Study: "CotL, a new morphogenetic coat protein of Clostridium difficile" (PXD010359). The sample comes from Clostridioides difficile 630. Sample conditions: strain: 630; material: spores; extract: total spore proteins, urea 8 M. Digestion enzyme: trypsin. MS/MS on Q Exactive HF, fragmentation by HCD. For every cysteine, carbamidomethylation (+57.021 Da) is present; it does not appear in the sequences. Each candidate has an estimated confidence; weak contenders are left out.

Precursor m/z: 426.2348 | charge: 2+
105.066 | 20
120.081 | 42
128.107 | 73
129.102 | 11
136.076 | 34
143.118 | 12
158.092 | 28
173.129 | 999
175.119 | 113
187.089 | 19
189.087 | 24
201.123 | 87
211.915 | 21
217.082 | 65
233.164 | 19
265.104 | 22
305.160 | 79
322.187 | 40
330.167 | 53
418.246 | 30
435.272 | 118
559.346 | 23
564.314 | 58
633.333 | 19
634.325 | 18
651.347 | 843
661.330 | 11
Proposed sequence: SISELFR
Estimated probability: 95%
PTMs: none
Elemental formula: C38H62N10O12
Theoretical neutral mass: 850.4549 Da
Matched intensity: 91%
Bonds covered: 5 of 6
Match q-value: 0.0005
Protein: Glycerol operon regulatory protein (CD630_24300, Q182B7)
Measured neutral mass: 850.455 Da
Stretches of unproven order: S1-I2
Peak annotations: a2 = 173.13 | y5 = 651.35 | y3 = 435.27 | y1 = 175.12 | b2 = 201.12 | y2-NH3 = 305.16 | internal-SE = 217.08 | y4 = 564.31 | internal-ISE = 330.17 | imm F = 120.08 | y2 = 322.19 | y3-NH3 = 418.25 | y1-NH3 = 158.09 | internal-SE-CO = 189.09 | y5-H2O = 633.33 | y5-NH3 = 634.33